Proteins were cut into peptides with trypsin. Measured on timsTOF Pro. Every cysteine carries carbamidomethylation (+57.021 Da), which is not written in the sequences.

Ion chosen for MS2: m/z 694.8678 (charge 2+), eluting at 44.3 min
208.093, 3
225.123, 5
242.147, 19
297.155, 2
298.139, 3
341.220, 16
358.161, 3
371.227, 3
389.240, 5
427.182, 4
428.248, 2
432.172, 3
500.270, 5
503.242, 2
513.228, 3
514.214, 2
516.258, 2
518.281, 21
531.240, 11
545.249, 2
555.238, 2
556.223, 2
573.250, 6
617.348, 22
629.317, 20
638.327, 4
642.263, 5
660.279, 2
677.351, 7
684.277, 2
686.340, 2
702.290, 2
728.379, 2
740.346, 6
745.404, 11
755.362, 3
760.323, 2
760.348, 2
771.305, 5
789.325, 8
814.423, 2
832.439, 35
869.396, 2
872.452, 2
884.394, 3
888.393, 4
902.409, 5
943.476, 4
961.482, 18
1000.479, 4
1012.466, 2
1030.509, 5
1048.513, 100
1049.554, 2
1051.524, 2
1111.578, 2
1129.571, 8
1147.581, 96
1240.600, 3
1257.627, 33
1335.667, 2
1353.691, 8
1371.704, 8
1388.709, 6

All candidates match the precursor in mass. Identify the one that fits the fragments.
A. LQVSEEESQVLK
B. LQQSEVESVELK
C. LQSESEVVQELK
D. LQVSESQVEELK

D

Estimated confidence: 99%
Assigned peaks: y_9 1048.513 | y_10 1147.581 | y_7 832.439 | y_11-H2O 1257.627 | y_5 617.348 | y_4 518.281 | y_11-H2O^2 629.317 | b_2 242.147 | y_8 961.482 | b_3 341.220 | y_6 745.404 | y_10-H2O 1129.571 | y_3 389.240 | y_9-H2O 1030.509 | b_2-NH3 225.123 | y_4-H2O 500.270 | y_8-H2O 943.476 | b_9 1000.479 | y_11^2 638.327 | int(SESQ) 432.172 | y_3-H2O 371.227 | int(VEE) 358.161 | b_7-NH3 755.362 | y_7-H2O 814.423 | b_4 428.248 | y_6-NH3 728.379